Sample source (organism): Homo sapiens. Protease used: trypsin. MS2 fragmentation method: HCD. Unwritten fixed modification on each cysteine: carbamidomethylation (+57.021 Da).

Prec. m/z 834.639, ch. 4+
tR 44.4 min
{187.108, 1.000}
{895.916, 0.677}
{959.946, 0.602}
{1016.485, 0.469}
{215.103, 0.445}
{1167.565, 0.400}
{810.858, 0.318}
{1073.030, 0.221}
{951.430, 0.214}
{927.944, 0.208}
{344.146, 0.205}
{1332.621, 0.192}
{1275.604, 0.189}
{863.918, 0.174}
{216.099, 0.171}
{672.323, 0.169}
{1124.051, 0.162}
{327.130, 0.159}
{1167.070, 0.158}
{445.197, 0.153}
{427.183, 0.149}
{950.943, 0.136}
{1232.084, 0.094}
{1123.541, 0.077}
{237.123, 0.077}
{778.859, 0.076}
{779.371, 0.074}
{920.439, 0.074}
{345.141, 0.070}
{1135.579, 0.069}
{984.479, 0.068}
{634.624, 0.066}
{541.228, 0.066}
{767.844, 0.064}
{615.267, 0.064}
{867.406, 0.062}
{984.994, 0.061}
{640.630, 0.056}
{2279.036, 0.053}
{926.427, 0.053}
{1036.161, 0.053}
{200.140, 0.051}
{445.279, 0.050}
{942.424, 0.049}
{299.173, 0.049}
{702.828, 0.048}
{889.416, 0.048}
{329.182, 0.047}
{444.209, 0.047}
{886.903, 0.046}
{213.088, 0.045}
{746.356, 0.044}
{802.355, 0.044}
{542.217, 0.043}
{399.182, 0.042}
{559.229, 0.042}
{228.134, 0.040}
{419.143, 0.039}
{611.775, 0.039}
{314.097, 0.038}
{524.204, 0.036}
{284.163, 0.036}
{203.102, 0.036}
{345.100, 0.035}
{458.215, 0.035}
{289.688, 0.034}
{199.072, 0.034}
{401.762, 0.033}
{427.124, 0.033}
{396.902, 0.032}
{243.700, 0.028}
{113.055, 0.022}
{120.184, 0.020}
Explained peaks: y4 at 445.28; y11 at 1275.60; y12²⁺ at 702.83; y14²⁺ at 810.86; y15²⁺ at 867.41; y16²⁺ at 895.92; y17²⁺ at 959.95; y18²⁺ at 1016.49; y19²⁺ at 1073.03; y21²⁺ at 1167.07; y24²⁺ at 1332.62; b2 at 215.10; b3 at 344.15; b4 at 445.20; b6 at 672.32; y14-CH4SO²⁺ at 778.86; y14-NH3²⁺ at 802.36; y16-CH4SO²⁺ at 863.92; y16-H2O²⁺ at 886.90; y17-CH4SO²⁺ at 927.94; y17-H2O²⁺ at 950.94; y17-NH3²⁺ at 951.43; b4-H2O at 427.18; b5-H2O at 541.23; b5-NH3 at 542.22; a2 at 187.11; internal NI-CO at 200.14; internal TN at 216.10; internal NI at 228.13; internal IQG at 299.17; internal ETN-H2O at 327.13; internal TNI at 329.18; internal ETN at 345.14; internal DSES at 419.14; internal VETN at 444.21; y21²⁺ iso1 at 1167.57
ID: DVETNIDSESTLIQGISEERDGMM[+15.9949]SHGQLK
Reliability: 0.55
Runners-up: DVETNIDSESTLIQGISEERDGM[+15.9949]MSHGQLK (confidence 0.45)
The site of the modification is ambiguous.
Protein: Zinc finger protein 19 (ZNF19, P17023) | Observed mass: 3334.527 Da